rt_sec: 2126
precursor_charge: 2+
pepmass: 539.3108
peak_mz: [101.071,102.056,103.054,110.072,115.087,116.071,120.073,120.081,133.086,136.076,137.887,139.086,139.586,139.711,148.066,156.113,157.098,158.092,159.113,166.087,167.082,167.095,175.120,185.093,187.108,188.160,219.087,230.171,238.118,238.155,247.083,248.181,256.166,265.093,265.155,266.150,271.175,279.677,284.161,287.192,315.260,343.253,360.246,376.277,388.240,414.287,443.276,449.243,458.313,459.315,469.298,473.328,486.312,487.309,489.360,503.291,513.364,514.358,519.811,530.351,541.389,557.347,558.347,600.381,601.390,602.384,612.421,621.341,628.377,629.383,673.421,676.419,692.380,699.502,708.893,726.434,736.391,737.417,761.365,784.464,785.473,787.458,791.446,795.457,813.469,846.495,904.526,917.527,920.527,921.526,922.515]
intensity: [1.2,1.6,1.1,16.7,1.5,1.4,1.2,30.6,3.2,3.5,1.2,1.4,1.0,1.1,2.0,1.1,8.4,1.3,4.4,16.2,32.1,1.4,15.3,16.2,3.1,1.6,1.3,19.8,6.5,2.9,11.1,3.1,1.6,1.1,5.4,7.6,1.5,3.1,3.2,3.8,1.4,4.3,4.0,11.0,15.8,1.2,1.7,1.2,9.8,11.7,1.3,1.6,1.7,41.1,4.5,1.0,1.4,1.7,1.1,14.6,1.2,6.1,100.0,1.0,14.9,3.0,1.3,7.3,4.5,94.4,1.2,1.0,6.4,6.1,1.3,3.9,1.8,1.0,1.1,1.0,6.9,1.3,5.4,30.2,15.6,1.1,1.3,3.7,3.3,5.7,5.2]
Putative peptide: [TMT6plex]-GTVAAPSVF (very high)
Elemental formula: C47[13C]4H81N10[15N]O14
Error: +0.1 ppm
Explained intensity: 71%
Protein: Immunoglobulin kappa light chain (P0DOX7)
Protein's organism: Homo sapiens
Peaks accounted for: [(120.081, "imm F"), (157.098, "internal-PS-CO"), (159.113, "internal-SV-CO"), (166.087, "y1"), (167.082, "internal-PS-H2O"), (185.093, "internal-PS"), (187.108, "internal-SV"), (230.171, "tag ion"), (265.155, "y2"), (266.150, "internal-PSV-H2O"), (284.161, "internal-PSV"), (287.192, "b1"), (360.246, "a2"), (388.240, "b2"), (449.243, "y4"), (459.315, "a3"), (469.298, "b3-H2O"), (487.309, "b3"), (530.351, "a4"), (558.347, "b4"), (601.390, "a5"), (629.383, "b5"), (726.434, "b6"), (785.473, "a7"), (795.457, "b7-H2O"), (813.469, "b7")]

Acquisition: Source species: Homo sapiens. Enzymatic digestion was performed using trypsin. Fragmentation by HCD; spectra measured on Q Exactive.